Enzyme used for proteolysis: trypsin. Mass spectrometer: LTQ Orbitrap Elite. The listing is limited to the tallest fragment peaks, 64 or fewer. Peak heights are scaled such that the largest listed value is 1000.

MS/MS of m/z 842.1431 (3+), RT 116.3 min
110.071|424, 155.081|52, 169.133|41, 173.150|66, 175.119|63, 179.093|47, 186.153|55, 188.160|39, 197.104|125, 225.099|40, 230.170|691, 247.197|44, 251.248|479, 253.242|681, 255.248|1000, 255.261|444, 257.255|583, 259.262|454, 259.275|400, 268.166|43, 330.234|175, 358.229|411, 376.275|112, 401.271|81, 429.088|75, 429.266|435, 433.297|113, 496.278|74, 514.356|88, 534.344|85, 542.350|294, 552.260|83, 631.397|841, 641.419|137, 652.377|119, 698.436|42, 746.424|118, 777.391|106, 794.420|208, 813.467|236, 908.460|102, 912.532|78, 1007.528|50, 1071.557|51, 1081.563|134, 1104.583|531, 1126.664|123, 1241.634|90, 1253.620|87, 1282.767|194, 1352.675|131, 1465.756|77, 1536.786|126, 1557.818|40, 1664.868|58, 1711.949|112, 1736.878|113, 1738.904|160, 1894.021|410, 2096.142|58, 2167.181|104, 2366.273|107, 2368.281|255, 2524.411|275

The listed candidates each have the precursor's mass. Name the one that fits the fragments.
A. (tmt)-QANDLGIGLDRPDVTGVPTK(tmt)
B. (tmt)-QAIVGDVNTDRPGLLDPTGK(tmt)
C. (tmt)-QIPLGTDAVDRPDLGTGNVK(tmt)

B: (tmt)-QAIVGDVNTDRPGLLDPTGK(tmt). Number of matched b and y ions: 5 for A, 18 for B and 3 for C.

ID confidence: 99%
Assigned peaks:
376.275: y1
433.297: y2
534.344: y3
631.397: y4
746.424: y5
1126.664: y9
1282.767: y10
1711.949: y14
2096.142: y18
2167.181: y19
358.229: b1
429.266: b2
542.350: b3
641.419: b4
698.436: b5
813.467: b6
912.532: b7
1894.021: b16
330.234: a1
401.271: a2
514.356: a3
2524.411: precursor
268.166: int PGL
496.278: int PGLLD
230.170: intact tag